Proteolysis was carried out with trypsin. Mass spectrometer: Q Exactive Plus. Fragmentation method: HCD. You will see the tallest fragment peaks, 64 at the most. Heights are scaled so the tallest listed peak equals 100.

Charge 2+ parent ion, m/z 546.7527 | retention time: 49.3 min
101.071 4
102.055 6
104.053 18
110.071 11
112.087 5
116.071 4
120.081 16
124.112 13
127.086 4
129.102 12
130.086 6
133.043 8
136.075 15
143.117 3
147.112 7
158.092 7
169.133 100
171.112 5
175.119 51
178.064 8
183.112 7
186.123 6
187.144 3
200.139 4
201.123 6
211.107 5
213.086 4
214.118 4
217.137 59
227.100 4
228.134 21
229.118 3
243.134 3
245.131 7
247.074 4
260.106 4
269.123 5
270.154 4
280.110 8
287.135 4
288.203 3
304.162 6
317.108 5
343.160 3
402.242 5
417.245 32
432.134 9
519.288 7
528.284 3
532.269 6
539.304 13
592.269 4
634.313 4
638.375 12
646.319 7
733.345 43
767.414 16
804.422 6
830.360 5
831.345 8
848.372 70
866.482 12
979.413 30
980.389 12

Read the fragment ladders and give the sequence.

For the precursor at m/z 546.7527 in charge state 2+, the neutral mass is 1091.491 Da.

Beginning at water plus a proton (19.018), read the y ions from the C-terminus:
y1 175.119: +156.101 = R
y2 304.162: +129.043 = E
y3 417.245: +113.083 = L/I
y4 532.269: +115.024 = D
y5 646.319: +114.050 = N
y6 733.345: +87.026 = S
y7 848.372: +115.027 = D
y8 979.413: +131.041 = M
Difference between MH+ and the last y ion: 113.09 = L/I

Assigned peptide IMDSNDLER, theoretical mass 1091.492 Da. Note that the steps do not separate L from I.

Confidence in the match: near certain, 99%
Peak annotations:
102.055,imm. E
104.053,imm. M
112.087,imm. R-NH3
158.092,y1-NH3
175.119,y1
201.123,internal-DL-CO
217.137,a2
229.118,internal-DL
243.134,internal-LE
245.131,b2
247.074,internal-MD
287.135,y2-NH3
304.162,y2
317.108,internal-DSN
343.160,internal-NDL
417.245,y3
432.134,internal-DSND
532.269,y4
646.319,y5
733.345,y6
830.360,y7-H2O
831.345,y7-NH3
848.372,y7
979.413,y8
Likely interfering peptide: INVEVHNIR [z=2] - b2 228.134, y2 288.203, y4 539.304, y5 638.375, y6 767.414, y7 866.482